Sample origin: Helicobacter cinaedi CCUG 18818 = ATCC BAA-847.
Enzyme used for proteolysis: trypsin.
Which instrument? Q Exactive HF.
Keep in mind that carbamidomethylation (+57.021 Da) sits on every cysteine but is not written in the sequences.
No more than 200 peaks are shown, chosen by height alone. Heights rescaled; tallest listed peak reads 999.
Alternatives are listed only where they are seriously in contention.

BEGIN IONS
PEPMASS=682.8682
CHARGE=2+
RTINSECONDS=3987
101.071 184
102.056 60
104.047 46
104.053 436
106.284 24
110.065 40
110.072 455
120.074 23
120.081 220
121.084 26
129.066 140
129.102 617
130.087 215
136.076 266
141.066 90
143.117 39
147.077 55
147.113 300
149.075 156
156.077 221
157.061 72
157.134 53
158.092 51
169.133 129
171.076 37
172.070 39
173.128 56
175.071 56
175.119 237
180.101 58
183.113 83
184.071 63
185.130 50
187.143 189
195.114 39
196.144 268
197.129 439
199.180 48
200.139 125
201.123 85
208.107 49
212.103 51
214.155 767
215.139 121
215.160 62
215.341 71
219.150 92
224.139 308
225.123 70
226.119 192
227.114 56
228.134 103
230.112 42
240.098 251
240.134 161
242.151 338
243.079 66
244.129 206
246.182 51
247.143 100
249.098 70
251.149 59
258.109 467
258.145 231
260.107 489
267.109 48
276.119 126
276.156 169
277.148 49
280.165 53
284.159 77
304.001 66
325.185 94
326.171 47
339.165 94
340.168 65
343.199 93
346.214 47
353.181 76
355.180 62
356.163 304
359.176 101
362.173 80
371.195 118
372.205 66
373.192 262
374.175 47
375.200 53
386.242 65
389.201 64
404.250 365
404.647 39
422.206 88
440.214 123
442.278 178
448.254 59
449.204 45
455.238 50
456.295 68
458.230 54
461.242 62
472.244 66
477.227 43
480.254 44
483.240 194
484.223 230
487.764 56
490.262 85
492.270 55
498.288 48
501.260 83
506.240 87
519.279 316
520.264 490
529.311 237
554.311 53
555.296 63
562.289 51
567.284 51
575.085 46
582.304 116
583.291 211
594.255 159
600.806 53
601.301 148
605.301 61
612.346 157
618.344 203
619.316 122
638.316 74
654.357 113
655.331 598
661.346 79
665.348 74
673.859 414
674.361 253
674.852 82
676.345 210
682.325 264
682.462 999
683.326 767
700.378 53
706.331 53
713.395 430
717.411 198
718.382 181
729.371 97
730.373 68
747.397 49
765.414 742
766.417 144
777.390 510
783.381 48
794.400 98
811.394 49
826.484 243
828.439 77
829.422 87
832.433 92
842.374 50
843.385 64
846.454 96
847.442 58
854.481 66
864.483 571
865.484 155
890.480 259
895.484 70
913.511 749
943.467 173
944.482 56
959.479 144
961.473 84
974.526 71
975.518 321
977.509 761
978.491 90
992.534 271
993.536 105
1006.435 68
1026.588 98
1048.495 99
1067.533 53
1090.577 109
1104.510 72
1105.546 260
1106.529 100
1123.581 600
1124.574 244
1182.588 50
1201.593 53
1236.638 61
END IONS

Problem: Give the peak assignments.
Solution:
* 214.155 = a2
* 765.414 = y6
* 129.102 = y1-18
* 1123.581 = y9
* 864.483 = y7
* 104.053 = imm(M)
* 673.859 = prec-18(2+)
* 404.250 = y3
* 242.151 = b2
* 975.518 = y8-17
* 519.279 = y4
* 224.139 = b2-18
* 356.163 = b3-17
* 147.113 = y1
* 992.534 = y8
* 373.192 = b3
* 674.361 = prec-18(2+) isotope
* 1124.574 = y9 isotope
* 258.145 = y2-18
* 484.223 = b4-17
* 120.081 = imm(F)
* 130.087 = y1-17
* 583.291 = b5-17
* 618.344 = y5
* 483.240 = b4-18
* 101.071 = a1
* 943.467 = b8-18
* 276.156 = y2
* 865.484 = y7 isotope
* 601.301 = b10-17(2+)
* 766.417 = y6 isotope
* 582.304 = b5-18
* 993.536 = y8 isotope
* 359.176 = int MQV
* 729.371 = b6-18
* 846.454 = b7
* 343.199 = int VDK
* 829.422 = b7-17
* 506.240 = int MQVF
* 490.262 = int FVDK
* 961.473 = b8
* 362.173 = int FVD
* 828.439 = b7-18
* 974.526 = y8-18
* 225.123 = b2-17
* 730.373 = b6-18 isotope
* 472.244 = int VDKE
* 386.242 = y3-18
* 355.180 = b3-18
* 215.160 = a2 isotope
* 461.242 = int VFVD
* 102.056 = imm(E)
* 487.764 = y8-18(2+)
* 600.806 = b10-18(2+)
* 375.200 = int QVF
* 1201.593 = b10-17
* 562.289 = y9(2+)
* 346.214 = int VFV
* 121.084 = imm(F) isotope

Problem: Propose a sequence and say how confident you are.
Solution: QLMQVFVDKEK (confidence 99%)
Another precursor seems to contribute: SSTLSLTM[Oxidation]SPAVR (2+), giving b2 175.071, y1 175.119, b3 276.119, b4 389.201, y4 442.278, y5 529.311, y6 676.345, y7 777.390, y8 890.480, y9 977.509